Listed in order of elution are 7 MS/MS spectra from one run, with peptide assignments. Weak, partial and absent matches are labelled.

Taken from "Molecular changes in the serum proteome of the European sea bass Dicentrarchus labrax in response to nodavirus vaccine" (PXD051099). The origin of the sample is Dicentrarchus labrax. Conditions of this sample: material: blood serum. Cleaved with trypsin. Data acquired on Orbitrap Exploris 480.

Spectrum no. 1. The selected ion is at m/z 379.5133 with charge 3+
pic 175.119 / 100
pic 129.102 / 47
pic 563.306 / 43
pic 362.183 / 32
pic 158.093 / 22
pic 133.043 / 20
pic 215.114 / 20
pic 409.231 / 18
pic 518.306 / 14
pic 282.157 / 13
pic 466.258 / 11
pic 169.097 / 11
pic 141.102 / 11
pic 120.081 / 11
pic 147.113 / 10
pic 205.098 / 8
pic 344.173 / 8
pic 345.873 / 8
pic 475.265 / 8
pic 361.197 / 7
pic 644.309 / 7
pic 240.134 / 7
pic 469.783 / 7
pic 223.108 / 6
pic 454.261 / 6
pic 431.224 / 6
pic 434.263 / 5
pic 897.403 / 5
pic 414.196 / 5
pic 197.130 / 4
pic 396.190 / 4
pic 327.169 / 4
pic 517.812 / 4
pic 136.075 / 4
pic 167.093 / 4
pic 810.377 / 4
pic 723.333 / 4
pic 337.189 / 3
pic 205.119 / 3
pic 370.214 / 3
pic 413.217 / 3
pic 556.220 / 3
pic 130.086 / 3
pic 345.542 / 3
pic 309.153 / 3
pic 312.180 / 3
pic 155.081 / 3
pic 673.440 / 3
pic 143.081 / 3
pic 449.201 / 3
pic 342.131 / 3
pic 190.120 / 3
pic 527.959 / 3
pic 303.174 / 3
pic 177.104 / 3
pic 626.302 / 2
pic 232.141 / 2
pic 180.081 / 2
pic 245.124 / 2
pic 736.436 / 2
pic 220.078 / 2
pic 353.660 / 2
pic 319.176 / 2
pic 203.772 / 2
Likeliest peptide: PAASSC(+57.02)PGPHR
Reliability: 0.99
Chemical formula: C46H73N17O15S | Calculated mass: 1135.5193 Da | Precursor neutral mass: 1135.518 Da | Order not fixed by the main ion series: P1-A2
Interpreted peaks:
pic 175.119 / 100 "y1"
pic 129.102 / 47 "unassigned"
pic 563.306 / 43 "y5"
pic 362.183 / 32 "unassigned"
pic 158.093 / 22 "y1-17"
pic 133.043 / 20 "Imm-C(cam)"
pic 215.114 / 20 "unassigned"
pic 409.231 / 18 "y3"
pic 518.306 / 14 "unassigned"
pic 282.157 / 13 "y5^2"
pic 466.258 / 11 "y4"
pic 169.097 / 11 "b2"
pic 141.102 / 11 "a2"
pic 120.081 / 11 "unassigned"
pic 147.113 / 10 "unassigned"
pic 205.098 / 8 "unassigned"
pic 344.173 / 8 "unassigned"
pic 345.873 / 8 "unassigned"
pic 475.265 / 8 "unassigned"
pic 361.197 / 7 "unassigned"
pic 644.309 / 7 "unassigned"
pic 240.134 / 7 "b3"
pic 469.783 / 7 "unassigned"
pic 223.108 / 6 "unassigned"
pic 454.261 / 6 "unassigned"
pic 431.224 / 6 "unassigned"
pic 434.263 / 5 "unassigned"
pic 897.403 / 5 "y8"
pic 414.196 / 5 "b5"
pic 197.130 / 4 "unassigned"
pic 396.190 / 4 "b5-18"
pic 327.169 / 4 "b4"
pic 517.812 / 4 "unassigned"
pic 136.075 / 4 "unassigned"
pic 167.093 / 4 "unassigned"
pic 810.377 / 4 "y7"
pic 723.333 / 4 "y6"
pic 337.189 / 3 "unassigned"
pic 205.119 / 3 "y3^2"
pic 370.214 / 3 "unassigned"
pic 413.217 / 3 "unassigned"
pic 556.220 / 3 "b6-18"
pic 130.086 / 3 "unassigned"
pic 345.542 / 3 "unassigned"
pic 309.153 / 3 "b4-18"
pic 312.180 / 3 "y2"
pic 155.081 / 3 "internal-PG"
pic 673.440 / 3 "unassigned"
pic 143.081 / 3 "internal-AA"
pic 449.201 / 3 "y8^2"
pic 342.131 / 3 "unassigned"
pic 190.120 / 3 "unassigned"
pic 527.959 / 3 "unassigned"
pic 303.174 / 3 "unassigned"
pic 177.104 / 3 "unassigned"
pic 626.302 / 2 "unassigned"
pic 232.141 / 2 "unassigned"
pic 180.081 / 2 "unassigned"
pic 245.124 / 2 "unassigned"
pic 736.436 / 2 "unassigned"
pic 220.078 / 2 "unassigned"
pic 353.660 / 2 "y6-17^2"
pic 319.176 / 2 "unassigned"
pic 203.772 / 2 "unassigned"

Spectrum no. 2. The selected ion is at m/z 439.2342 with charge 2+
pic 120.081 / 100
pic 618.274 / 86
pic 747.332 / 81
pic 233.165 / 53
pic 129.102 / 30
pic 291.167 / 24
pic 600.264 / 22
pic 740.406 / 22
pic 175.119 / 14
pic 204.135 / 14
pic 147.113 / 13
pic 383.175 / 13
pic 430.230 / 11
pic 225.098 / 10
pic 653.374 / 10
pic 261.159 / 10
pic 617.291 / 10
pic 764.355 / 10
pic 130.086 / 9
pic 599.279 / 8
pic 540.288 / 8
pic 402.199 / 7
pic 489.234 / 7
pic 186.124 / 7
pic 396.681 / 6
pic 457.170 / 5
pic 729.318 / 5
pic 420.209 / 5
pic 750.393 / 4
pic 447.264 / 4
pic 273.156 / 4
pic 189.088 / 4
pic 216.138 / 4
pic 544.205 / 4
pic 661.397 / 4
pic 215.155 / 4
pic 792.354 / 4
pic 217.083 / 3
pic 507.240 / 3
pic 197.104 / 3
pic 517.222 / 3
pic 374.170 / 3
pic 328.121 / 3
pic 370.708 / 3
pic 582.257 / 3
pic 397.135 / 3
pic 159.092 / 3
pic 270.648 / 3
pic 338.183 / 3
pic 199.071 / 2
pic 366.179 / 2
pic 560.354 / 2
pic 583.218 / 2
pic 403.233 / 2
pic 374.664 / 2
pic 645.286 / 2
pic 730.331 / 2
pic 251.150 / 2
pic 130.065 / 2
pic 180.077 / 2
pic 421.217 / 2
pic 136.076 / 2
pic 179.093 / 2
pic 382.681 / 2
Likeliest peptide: HSLHLDR
Reliability: 0.65
Precursor neutral mass: 876.454 Da
Interpreted peaks:
pic 120.081 / 100 "unassigned"
pic 618.274 / 86 "unassigned"
pic 747.332 / 81 "unassigned"
pic 233.165 / 53 "unassigned"
pic 129.102 / 30 "unassigned"
pic 291.167 / 24 "unassigned"
pic 600.264 / 22 "unassigned"
pic 740.406 / 22 "y6"
pic 175.119 / 14 "y1"
pic 204.135 / 14 "unassigned"
pic 147.113 / 13 "unassigned"
pic 383.175 / 13 "unassigned"
pic 430.230 / 11 "precursor-18^2"
pic 225.098 / 10 "b2"
pic 653.374 / 10 "y5"
pic 261.159 / 10 "unassigned"
pic 617.291 / 10 "unassigned"
pic 764.355 / 10 "unassigned"
pic 130.086 / 9 "unassigned"
pic 599.279 / 8 "unassigned"
pic 540.288 / 8 "y4"
pic 402.199 / 7 "unassigned"
pic 489.234 / 7 "unassigned"
pic 186.124 / 7 "unassigned"
pic 396.681 / 6 "unassigned"
pic 457.170 / 5 "unassigned"
pic 729.318 / 5 "unassigned"
pic 420.209 / 5 "unassigned"
pic 750.393 / 4 "unassigned"
pic 447.264 / 4 "unassigned"
pic 273.156 / 4 "unassigned"
pic 189.088 / 4 "unassigned"
pic 216.138 / 4 "unassigned"
pic 544.205 / 4 "unassigned"
pic 661.397 / 4 "unassigned"
pic 215.155 / 4 "unassigned"
pic 792.354 / 4 "unassigned"
pic 217.083 / 3 "unassigned"
pic 507.240 / 3 "unassigned"
pic 197.104 / 3 "a2"
pic 517.222 / 3 "unassigned"
pic 374.170 / 3 "unassigned"
pic 328.121 / 3 "unassigned"
pic 370.708 / 3 "y6^2"
pic 582.257 / 3 "unassigned"
pic 397.135 / 3 "unassigned"
pic 159.092 / 3 "unassigned"
pic 270.648 / 3 "y4^2"
pic 338.183 / 3 "b3"
pic 199.071 / 2 "unassigned"
pic 366.179 / 2 "unassigned"
pic 560.354 / 2 "unassigned"
pic 583.218 / 2 "unassigned"
pic 403.233 / 2 "y3"
pic 374.664 / 2 "unassigned"
pic 645.286 / 2 "unassigned"
pic 730.331 / 2 "unassigned"
pic 251.150 / 2 "unassigned"
pic 130.065 / 2 "unassigned"
pic 180.077 / 2 "unassigned"
pic 421.217 / 2 "unassigned"
pic 136.076 / 2 "unassigned"
pic 179.093 / 2 "unassigned"
pic 382.681 / 2 "unassigned"

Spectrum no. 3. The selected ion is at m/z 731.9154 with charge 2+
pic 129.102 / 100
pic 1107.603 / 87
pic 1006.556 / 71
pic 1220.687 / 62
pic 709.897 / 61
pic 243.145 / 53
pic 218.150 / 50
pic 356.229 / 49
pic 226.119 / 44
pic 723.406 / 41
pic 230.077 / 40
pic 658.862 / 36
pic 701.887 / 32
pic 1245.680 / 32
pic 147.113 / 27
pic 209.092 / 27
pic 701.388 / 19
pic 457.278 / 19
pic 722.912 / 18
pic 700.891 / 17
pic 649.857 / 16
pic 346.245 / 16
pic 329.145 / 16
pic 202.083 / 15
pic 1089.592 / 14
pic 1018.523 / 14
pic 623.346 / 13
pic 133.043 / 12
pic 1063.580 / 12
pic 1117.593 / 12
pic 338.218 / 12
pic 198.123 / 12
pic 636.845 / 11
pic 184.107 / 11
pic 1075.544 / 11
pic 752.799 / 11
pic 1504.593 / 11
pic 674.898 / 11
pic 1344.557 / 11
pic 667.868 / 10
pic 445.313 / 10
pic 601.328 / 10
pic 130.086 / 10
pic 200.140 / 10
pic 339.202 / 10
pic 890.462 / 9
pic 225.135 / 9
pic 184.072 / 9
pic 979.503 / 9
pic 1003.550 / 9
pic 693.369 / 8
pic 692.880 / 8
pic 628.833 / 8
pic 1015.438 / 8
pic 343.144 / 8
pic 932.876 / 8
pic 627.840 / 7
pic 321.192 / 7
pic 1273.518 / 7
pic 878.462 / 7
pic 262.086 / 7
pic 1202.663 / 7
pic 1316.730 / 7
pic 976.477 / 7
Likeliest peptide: NKITPLAEEVKAK and a sodium ion in place of a proton (+21.982 Da), position not fixed by the fragments
Reliability: 0.90
Precursor neutral mass: 1461.816 Da
Interpreted peaks:
pic 129.102 / 100 "y1-18"
pic 1107.603 / 87 "y10"
pic 1006.556 / 71 "y9"
pic 1220.687 / 62 "y11"
pic 709.897 / 61 "unassigned"
pic 243.145 / 53 "b2"
pic 218.150 / 50 "y2"
pic 356.229 / 49 "b3"
pic 226.119 / 44 "b2-17"
pic 723.406 / 41 "precursor-17^2"
pic 230.077 / 40 "unassigned"
pic 658.862 / 36 "b12^2"
pic 701.887 / 32 "unassigned"
pic 1245.680 / 32 "b11"
pic 147.113 / 27 "y1"
pic 209.092 / 27 "unassigned"
pic 701.388 / 19 "unassigned"
pic 457.278 / 19 "b4"
pic 722.912 / 18 "precursor-18^2"
pic 700.891 / 17 "unassigned"
pic 649.857 / 16 "b12-18^2"
pic 346.245 / 16 "y3"
pic 329.145 / 16 "unassigned"
pic 202.083 / 15 "unassigned"
pic 1089.592 / 14 "y10-18"
pic 1018.523 / 14 "b9"
pic 623.346 / 13 "b11^2"
pic 133.043 / 12 "unassigned"
pic 1063.580 / 12 "unassigned"
pic 1117.593 / 12 "b10"
pic 338.218 / 12 "b3-18"
pic 198.123 / 12 "unassigned"
pic 636.845 / 11 "unassigned"
pic 184.107 / 11 "unassigned"
pic 1075.544 / 11 "unassigned"
pic 752.799 / 11 "unassigned"
pic 1504.593 / 11 "unassigned"
pic 674.898 / 11 "y12^2"
pic 1344.557 / 11 "unassigned"
pic 667.868 / 10 "unassigned"
pic 445.313 / 10 "y4"
pic 601.328 / 10 "unassigned"
pic 130.086 / 10 "y1-17"
pic 200.140 / 10 "y2-18"
pic 339.202 / 10 "b3-17"
pic 890.462 / 9 "unassigned"
pic 225.135 / 9 "b2-18"
pic 184.072 / 9 "unassigned"
pic 979.503 / 9 "unassigned"
pic 1003.550 / 9 "unassigned"
pic 693.369 / 8 "unassigned"
pic 692.880 / 8 "unassigned"
pic 628.833 / 8 "unassigned"
pic 1015.438 / 8 "unassigned"
pic 343.144 / 8 "unassigned"
pic 932.876 / 8 "unassigned"
pic 627.840 / 7 "unassigned"
pic 321.192 / 7 "unassigned"
pic 1273.518 / 7 "unassigned"
pic 878.462 / 7 "unassigned"
pic 262.086 / 7 "unassigned"
pic 1202.663 / 7 "unassigned"
pic 1316.730 / 7 "b12"
pic 976.477 / 7 "unassigned"

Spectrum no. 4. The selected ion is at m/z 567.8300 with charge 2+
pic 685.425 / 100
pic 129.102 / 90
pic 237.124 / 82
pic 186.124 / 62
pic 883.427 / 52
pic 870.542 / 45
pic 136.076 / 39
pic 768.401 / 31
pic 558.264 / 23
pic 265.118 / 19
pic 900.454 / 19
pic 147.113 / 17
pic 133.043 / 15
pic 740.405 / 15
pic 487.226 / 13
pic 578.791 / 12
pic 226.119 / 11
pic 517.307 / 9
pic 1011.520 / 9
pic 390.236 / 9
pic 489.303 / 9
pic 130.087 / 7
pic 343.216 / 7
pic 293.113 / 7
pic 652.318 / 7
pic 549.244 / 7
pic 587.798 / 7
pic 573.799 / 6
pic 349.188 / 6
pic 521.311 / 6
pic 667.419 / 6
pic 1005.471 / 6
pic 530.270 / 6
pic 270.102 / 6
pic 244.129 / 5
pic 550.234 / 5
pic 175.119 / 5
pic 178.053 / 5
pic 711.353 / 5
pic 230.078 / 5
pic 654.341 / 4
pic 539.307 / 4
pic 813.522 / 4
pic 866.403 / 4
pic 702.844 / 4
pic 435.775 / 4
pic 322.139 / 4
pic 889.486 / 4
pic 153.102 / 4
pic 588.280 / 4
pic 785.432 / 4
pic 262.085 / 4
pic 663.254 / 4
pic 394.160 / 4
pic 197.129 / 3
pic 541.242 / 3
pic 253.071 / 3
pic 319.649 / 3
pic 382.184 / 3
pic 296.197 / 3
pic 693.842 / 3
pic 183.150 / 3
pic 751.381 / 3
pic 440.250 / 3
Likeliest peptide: TYGKPVVGSVK
Reliability: 0.99
Chemical formula: C52H87N13O15 | Calculated mass: 1133.6445 Da | Precursor neutral mass: 1133.645 Da | Order not fixed by the main ion series: P5-V6, G8-S9
Interpreted peaks:
pic 685.425 / 100 "y7"
pic 129.102 / 90 "y1-18"
pic 237.124 / 82 "a2"
pic 186.124 / 62 "internal-GK"
pic 883.427 / 52 "unassigned"
pic 870.542 / 45 "y9"
pic 136.076 / 39 "Imm-Y"
pic 768.401 / 31 "unassigned"
pic 558.264 / 23 "unassigned"
pic 265.118 / 19 "b2"
pic 900.454 / 19 "unassigned"
pic 147.113 / 17 "y1"
pic 133.043 / 15 "unassigned"
pic 740.405 / 15 "unassigned"
pic 487.226 / 13 "unassigned"
pic 578.791 / 12 "unassigned"
pic 226.119 / 11 "internal-VGS-18"
pic 517.307 / 9 "y10^2"
pic 1011.520 / 9 "unassigned"
pic 390.236 / 9 "y4"
pic 489.303 / 9 "y5"
pic 130.087 / 7 "y1-17"
pic 343.216 / 7 "y7^2"
pic 293.113 / 7 "unassigned"
pic 652.318 / 7 "unassigned"
pic 549.244 / 7 "unassigned"
pic 587.798 / 7 "unassigned"
pic 573.799 / 6 "unassigned"
pic 349.188 / 6 "internal-YGK"
pic 521.311 / 6 "unassigned"
pic 667.419 / 6 "y7-18"
pic 1005.471 / 6 "unassigned"
pic 530.270 / 6 "unassigned"
pic 270.102 / 6 "unassigned"
pic 244.129 / 5 "internal-VGS"
pic 550.234 / 5 "unassigned"
pic 175.119 / 5 "unassigned"
pic 178.053 / 5 "unassigned"
pic 711.353 / 5 "unassigned"
pic 230.078 / 5 "unassigned"
pic 654.341 / 4 "unassigned"
pic 539.307 / 4 "unassigned"
pic 813.522 / 4 "y8"
pic 866.403 / 4 "unassigned"
pic 702.844 / 4 "unassigned"
pic 435.775 / 4 "y9^2"
pic 322.139 / 4 "b3"
pic 889.486 / 4 "b9"
pic 153.102 / 4 "unassigned"
pic 588.280 / 4 "unassigned"
pic 785.432 / 4 "unassigned"
pic 262.085 / 4 "unassigned"
pic 663.254 / 4 "unassigned"
pic 394.160 / 4 "unassigned"
pic 197.129 / 3 "internal-PV"
pic 541.242 / 3 "unassigned"
pic 253.071 / 3 "unassigned"
pic 319.649 / 3 "unassigned"
pic 382.184 / 3 "unassigned"
pic 296.197 / 3 "internal-PVV"
pic 693.842 / 3 "unassigned"
pic 183.150 / 3 "unassigned"
pic 751.381 / 3 "unassigned"
pic 440.250 / 3 "internal-PVVGS"

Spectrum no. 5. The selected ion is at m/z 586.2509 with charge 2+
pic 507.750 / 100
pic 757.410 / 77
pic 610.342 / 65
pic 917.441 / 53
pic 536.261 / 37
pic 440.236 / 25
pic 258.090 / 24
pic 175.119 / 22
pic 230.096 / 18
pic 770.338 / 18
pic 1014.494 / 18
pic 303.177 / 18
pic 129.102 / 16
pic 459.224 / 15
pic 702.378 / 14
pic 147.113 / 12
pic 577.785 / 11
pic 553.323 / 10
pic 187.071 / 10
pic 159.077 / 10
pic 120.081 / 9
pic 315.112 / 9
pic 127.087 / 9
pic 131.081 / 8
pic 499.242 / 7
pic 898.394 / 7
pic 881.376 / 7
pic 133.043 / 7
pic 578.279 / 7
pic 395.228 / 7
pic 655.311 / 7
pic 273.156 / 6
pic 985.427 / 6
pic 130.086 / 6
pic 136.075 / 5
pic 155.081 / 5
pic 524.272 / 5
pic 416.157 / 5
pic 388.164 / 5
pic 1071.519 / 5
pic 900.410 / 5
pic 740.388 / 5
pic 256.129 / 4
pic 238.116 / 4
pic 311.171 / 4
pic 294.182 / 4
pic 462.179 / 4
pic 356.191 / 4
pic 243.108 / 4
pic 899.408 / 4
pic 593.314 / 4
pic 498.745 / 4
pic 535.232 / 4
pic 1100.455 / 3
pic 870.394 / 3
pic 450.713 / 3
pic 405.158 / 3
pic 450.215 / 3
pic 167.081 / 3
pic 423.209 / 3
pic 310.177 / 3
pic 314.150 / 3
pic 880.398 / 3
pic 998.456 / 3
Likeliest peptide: AN(+0.98)SQDMETFK
Reliability: 0.90
Chemical formula: C48H74N12O20S | Calculated mass: 1170.4863 Da | Precursor neutral mass: 1170.487 Da | Order not fixed by the main ion series: none
Interpreted peaks:
pic 507.750 / 100 "unassigned"
pic 757.410 / 77 "unassigned"
pic 610.342 / 65 "unassigned"
pic 917.441 / 53 "unassigned"
pic 536.261 / 37 "unassigned"
pic 440.236 / 25 "unassigned"
pic 258.090 / 24 "unassigned"
pic 175.119 / 22 "unassigned"
pic 230.096 / 18 "unassigned"
pic 770.338 / 18 "y6"
pic 1014.494 / 18 "unassigned"
pic 303.177 / 18 "unassigned"
pic 129.102 / 16 "y1-18"
pic 459.224 / 15 "unassigned"
pic 702.378 / 14 "unassigned"
pic 147.113 / 12 "y1"
pic 577.785 / 11 "unassigned"
pic 553.323 / 10 "unassigned"
pic 187.071 / 10 "b2"
pic 159.077 / 10 "a2"
pic 120.081 / 9 "Imm-F"
pic 315.112 / 9 "unassigned"
pic 127.087 / 9 "unassigned"
pic 131.081 / 8 "unassigned"
pic 499.242 / 7 "unassigned"
pic 898.394 / 7 "y7"
pic 881.376 / 7 "y7-17"
pic 133.043 / 7 "unassigned"
pic 578.279 / 7 "unassigned"
pic 395.228 / 7 "y3"
pic 655.311 / 7 "y5"
pic 273.156 / 6 "unassigned"
pic 985.427 / 6 "y8"
pic 130.086 / 6 "y1-17"
pic 136.075 / 5 "unassigned"
pic 155.081 / 5 "unassigned"
pic 524.272 / 5 "y4"
pic 416.157 / 5 "unassigned"
pic 388.164 / 5 "unassigned"
pic 1071.519 / 5 "unassigned"
pic 900.410 / 5 "unassigned"
pic 740.388 / 5 "unassigned"
pic 256.129 / 4 "unassigned"
pic 238.116 / 4 "unassigned"
pic 311.171 / 4 "unassigned"
pic 294.182 / 4 "y2"
pic 462.179 / 4 "unassigned"
pic 356.191 / 4 "unassigned"
pic 243.108 / 4 "unassigned"
pic 899.408 / 4 "unassigned"
pic 593.314 / 4 "unassigned"
pic 498.745 / 4 "unassigned"
pic 535.232 / 4 "unassigned"
pic 1100.455 / 3 "y9"
pic 870.394 / 3 "unassigned"
pic 450.713 / 3 "unassigned"
pic 405.158 / 3 "unassigned"
pic 450.215 / 3 "unassigned"
pic 167.081 / 3 "unassigned"
pic 423.209 / 3 "unassigned"
pic 310.177 / 3 "unassigned"
pic 314.150 / 3 "unassigned"
pic 880.398 / 3 "unassigned"
pic 998.456 / 3 "unassigned"

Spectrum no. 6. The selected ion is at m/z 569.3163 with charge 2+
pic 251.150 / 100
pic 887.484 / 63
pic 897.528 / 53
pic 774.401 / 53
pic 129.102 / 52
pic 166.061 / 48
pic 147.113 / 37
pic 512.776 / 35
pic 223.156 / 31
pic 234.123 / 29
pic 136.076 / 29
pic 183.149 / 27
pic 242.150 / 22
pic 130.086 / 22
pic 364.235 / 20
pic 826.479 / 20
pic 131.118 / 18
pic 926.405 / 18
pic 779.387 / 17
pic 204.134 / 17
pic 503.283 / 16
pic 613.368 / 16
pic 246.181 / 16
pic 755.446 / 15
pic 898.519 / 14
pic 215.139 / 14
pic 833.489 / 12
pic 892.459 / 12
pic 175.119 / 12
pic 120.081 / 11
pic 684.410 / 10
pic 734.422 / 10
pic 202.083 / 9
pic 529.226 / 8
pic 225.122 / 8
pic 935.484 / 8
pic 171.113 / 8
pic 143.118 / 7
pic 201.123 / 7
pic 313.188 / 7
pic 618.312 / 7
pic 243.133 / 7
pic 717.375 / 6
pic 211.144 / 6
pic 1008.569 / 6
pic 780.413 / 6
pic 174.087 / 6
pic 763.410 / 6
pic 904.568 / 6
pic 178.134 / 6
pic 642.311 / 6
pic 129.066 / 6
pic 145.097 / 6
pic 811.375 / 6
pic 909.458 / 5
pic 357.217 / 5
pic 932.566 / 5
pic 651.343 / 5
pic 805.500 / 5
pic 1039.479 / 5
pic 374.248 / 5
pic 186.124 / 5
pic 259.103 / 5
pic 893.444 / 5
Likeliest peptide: IHIGVDGAEVK
Reliability: 0.99
Chemical formula: C50H84N14O16 | Calculated mass: 1136.6190 Da | Precursor neutral mass: 1136.618 Da | Order not fixed by the main ion series: G7-A8
Interpreted peaks:
pic 251.150 / 100 "b2"
pic 887.484 / 63 "y9"
pic 897.528 / 53 "unassigned"
pic 774.401 / 53 "y8"
pic 129.102 / 52 "y1-18"
pic 166.061 / 48 "unassigned"
pic 147.113 / 37 "y1"
pic 512.776 / 35 "y10^2"
pic 223.156 / 31 "a2"
pic 234.123 / 29 "unassigned"
pic 136.076 / 29 "unassigned"
pic 183.149 / 27 "unassigned"
pic 242.150 / 22 "unassigned"
pic 130.086 / 22 "y1-17"
pic 364.235 / 20 "b3"
pic 826.479 / 20 "unassigned"
pic 131.118 / 18 "unassigned"
pic 926.405 / 18 "unassigned"
pic 779.387 / 17 "unassigned"
pic 204.134 / 17 "unassigned"
pic 503.283 / 16 "y5"
pic 613.368 / 16 "unassigned"
pic 246.181 / 16 "y2"
pic 755.446 / 15 "unassigned"
pic 898.519 / 14 "unassigned"
pic 215.139 / 14 "unassigned"
pic 833.489 / 12 "unassigned"
pic 892.459 / 12 "b9"
pic 175.119 / 12 "unassigned"
pic 120.081 / 11 "unassigned"
pic 684.410 / 10 "unassigned"
pic 734.422 / 10 "unassigned"
pic 202.083 / 9 "unassigned"
pic 529.226 / 8 "unassigned"
pic 225.122 / 8 "unassigned"
pic 935.484 / 8 "unassigned"
pic 171.113 / 8 "internal-IG"
pic 143.118 / 7 "internal-IG-28"
pic 201.123 / 7 "unassigned"
pic 313.188 / 7 "unassigned"
pic 618.312 / 7 "y6"
pic 243.133 / 7 "unassigned"
pic 717.375 / 6 "y7"
pic 211.144 / 6 "unassigned"
pic 1008.569 / 6 "unassigned"
pic 780.413 / 6 "unassigned"
pic 174.087 / 6 "unassigned"
pic 763.410 / 6 "b8"
pic 904.568 / 6 "unassigned"
pic 178.134 / 6 "unassigned"
pic 642.311 / 6 "unassigned"
pic 129.066 / 6 "internal-GA"
pic 145.097 / 6 "unassigned"
pic 811.375 / 6 "unassigned"
pic 909.458 / 5 "unassigned"
pic 357.217 / 5 "y3-18"
pic 932.566 / 5 "unassigned"
pic 651.343 / 5 "unassigned"
pic 805.500 / 5 "unassigned"
pic 1039.479 / 5 "unassigned"
pic 374.248 / 5 "unassigned"
pic 186.124 / 5 "unassigned"
pic 259.103 / 5 "unassigned"
pic 893.444 / 5 "unassigned"

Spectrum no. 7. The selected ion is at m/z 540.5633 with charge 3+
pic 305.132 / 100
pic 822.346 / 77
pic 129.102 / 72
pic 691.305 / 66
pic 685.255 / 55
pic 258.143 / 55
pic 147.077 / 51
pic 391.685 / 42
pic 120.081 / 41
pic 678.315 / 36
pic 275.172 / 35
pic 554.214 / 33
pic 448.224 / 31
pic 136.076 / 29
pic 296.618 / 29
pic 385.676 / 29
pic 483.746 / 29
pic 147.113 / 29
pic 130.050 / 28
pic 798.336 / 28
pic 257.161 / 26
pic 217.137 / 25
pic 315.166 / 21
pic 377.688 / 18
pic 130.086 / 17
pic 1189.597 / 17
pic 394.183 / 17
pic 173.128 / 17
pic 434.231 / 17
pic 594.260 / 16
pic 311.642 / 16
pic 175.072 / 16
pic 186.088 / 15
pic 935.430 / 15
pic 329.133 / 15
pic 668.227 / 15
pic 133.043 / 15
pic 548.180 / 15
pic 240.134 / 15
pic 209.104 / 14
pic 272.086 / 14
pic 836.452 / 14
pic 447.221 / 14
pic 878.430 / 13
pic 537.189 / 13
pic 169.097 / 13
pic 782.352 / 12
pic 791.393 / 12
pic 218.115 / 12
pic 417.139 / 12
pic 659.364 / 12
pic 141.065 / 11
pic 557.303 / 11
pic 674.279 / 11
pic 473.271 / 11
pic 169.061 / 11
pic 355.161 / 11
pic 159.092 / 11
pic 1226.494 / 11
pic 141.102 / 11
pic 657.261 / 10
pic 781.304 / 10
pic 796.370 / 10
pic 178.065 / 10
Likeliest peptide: unassigned
Precursor neutral mass: 1618.668 Da